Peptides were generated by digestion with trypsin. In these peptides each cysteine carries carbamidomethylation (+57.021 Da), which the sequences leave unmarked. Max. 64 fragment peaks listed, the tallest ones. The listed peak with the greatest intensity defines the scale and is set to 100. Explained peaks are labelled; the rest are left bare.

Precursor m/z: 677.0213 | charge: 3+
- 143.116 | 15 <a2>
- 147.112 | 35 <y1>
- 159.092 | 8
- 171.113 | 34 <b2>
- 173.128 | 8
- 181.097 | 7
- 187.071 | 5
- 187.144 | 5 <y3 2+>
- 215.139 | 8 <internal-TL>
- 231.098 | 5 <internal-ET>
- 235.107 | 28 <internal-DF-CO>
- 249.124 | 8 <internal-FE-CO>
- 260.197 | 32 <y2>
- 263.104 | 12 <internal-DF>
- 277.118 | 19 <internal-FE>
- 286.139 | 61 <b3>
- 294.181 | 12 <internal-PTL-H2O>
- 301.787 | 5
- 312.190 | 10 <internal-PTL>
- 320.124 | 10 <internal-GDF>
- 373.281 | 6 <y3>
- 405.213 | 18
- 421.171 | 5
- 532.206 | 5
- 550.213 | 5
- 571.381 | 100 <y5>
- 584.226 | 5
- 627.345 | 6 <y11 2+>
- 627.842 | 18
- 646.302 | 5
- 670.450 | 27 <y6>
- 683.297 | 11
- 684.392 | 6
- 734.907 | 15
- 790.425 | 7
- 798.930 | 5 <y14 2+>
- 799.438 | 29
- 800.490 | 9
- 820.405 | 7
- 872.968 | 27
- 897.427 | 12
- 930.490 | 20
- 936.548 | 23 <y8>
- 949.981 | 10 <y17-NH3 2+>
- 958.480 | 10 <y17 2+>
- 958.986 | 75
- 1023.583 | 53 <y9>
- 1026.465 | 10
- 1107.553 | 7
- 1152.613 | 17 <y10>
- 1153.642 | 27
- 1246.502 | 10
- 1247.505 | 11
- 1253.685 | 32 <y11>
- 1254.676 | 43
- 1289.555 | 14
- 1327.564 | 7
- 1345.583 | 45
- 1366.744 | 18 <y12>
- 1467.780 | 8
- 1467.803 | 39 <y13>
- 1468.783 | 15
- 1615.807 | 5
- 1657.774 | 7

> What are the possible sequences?
IGDFETLTESHEVPTLIK [99%]